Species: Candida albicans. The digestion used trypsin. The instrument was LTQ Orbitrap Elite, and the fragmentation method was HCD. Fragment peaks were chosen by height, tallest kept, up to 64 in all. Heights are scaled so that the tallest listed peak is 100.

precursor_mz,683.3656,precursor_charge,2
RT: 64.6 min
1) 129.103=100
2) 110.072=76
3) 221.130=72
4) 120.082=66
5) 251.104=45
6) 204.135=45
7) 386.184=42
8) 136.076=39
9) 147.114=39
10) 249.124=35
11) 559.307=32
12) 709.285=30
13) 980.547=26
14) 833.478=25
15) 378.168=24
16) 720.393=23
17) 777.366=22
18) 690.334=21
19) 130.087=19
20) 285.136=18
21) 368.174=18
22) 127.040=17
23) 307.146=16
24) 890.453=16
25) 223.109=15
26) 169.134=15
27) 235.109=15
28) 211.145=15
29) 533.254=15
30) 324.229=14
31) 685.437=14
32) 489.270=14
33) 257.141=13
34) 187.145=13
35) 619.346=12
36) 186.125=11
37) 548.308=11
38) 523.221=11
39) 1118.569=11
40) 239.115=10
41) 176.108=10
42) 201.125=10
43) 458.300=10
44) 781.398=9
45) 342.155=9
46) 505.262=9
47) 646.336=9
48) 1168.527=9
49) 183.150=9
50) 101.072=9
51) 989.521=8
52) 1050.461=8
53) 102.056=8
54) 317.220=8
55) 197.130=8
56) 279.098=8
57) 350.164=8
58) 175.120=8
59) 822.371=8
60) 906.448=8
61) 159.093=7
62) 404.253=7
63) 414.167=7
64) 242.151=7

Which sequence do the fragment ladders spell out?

Neutral mass 1364.717 Da (precursor m/z 683.3656, 2+).

The y ladder begins at 19.018 (water plus a proton) and is read from the C-terminus:
y1 147.114: +128.096 = K
y2 204.135: +57.021 = G
y3 317.220: +113.085 = L/I
y4 404.253: +87.033 = S
y6 548.308: +144.055 = a gap that could be G + S
y7 619.346: +71.038 = A
y8 720.393: +101.047 = T
y9 833.478: +113.085 = L/I
y10 980.547: +147.069 = F
MH+ minus the last y ion: 385.18 = a gap that this step does not resolve

Start at 1.007 (a proton) and follow the b series from the N-terminus:
b2 249.124: +248.117 = a gap that could be F + T
b3 386.184: +137.060 = H
b4 533.254: +147.070 = F
b5 646.336: +113.082 = L/I

From these steps alone: {248.117}HFLTA{144.055}SLGK. L is written for L/I.

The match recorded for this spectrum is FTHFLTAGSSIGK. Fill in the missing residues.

248.117: FT, 248.116 by calculation
144.055: GS, 144.053 by calculation
Calculated mass 1364.709 Da; observed 1364.717 Da.

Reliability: 0.99
Assignments:
110.072  H immonium
120.082  F immonium
129.103  y1-18
130.087  y1-17
147.114  y1
186.125  y2-18
201.125  internal-SI
204.135  y2
221.130  a2
239.115  internal-TH
249.124  b2
257.141  internal-HF-28
285.136  internal-HF
317.220  y3
368.174  b3-18
386.184  b3
404.253  y4
505.262  a4
533.254  b4
548.308  y6
559.307  y11^2+
619.346  y7
646.336  b5
720.393  y8
833.478  y9
980.547  y10
Probably co-isolated: TFEVISPSTEEK [z=2] - b3 378.168, y6 690.334, y7 777.366, y8 890.453, y9 989.521, y10 1118.569